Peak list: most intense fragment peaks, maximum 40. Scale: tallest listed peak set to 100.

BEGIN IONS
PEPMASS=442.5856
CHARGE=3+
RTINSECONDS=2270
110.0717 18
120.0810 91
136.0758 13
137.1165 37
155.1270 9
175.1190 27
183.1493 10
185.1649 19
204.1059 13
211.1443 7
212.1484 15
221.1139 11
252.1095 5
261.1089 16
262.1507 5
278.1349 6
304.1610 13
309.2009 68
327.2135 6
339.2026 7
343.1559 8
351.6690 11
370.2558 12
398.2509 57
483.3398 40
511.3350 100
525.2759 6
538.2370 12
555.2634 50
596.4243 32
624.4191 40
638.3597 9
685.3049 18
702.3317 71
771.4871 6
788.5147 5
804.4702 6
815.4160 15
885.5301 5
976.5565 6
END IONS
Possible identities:
* RGIALIFNHER 99%
Modifications: none
Monoisotopic mass: 1324.7364 Da
Explained intensity: 80%
Cleavages seen: 8 of 10
Species: Homo sapiens
Observed mass: 1324.735 Da
Residues the ladder does not order: R1-I3
Peak annotations: 110.0717 = H immonium; 120.0810 = F immonium; 175.1190 = y1; 221.1139 = y3^2; 252.1095 = int NH; 278.1349 = y4^2; 304.1610 = y2; 309.2009 = b3-H2O; 327.2135 = b3; 343.1559 = y5-NH3^2; 351.6690 = y5^2; 370.2558 = a4; 398.2509 = b4; 483.3398 = a5; 511.3350 = b5; 538.2370 = y4-NH3; 555.2634 = y4; 596.4243 = a6; 624.4191 = b6; 685.3049 = y5-NH3; 702.3317 = y5; 771.4871 = b7; 815.4160 = y6; 885.5301 = b8

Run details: Sample from Homo sapiens. Experimental condition: strain: HEK293; material: cells; method: SILAC labelling; fraction: 10. The enzyme used for digestion was trypsin. Fragmentation used: HCD.